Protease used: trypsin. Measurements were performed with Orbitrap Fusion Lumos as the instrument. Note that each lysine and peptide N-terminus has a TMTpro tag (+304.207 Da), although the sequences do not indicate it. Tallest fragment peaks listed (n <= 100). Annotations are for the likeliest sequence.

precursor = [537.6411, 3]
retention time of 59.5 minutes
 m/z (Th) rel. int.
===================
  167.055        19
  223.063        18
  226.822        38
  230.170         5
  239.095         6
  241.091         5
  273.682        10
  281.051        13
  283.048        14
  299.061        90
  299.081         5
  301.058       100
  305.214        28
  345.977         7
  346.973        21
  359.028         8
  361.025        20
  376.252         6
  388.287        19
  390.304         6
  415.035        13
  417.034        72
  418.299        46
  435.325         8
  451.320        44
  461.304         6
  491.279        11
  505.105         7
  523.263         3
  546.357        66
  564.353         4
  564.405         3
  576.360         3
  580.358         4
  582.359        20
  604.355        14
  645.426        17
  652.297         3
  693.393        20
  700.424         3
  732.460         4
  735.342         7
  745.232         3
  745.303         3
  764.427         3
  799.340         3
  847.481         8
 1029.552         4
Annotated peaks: y1 = 451.320; y2 = 582.359; y3 = 693.393; y4 = 764.427; b1 = 418.299; b2 = 546.357; b3 = 645.426; b4 = 732.460; b5 = 847.481; b7 = 1029.552; y2-H2O = 564.353; a1 = 390.304; whole tag = 305.214
Sequences that fit:
1. IQVSDAE(-h2o)MK, probability 90%
Mods: dehydration on E7
Mass error: +1.2 ppm
Matched intensity: 32%
Protein: peptidylprolyl isomerase (ppiD, Q6MRQ5)
Order not shown by the fragments: none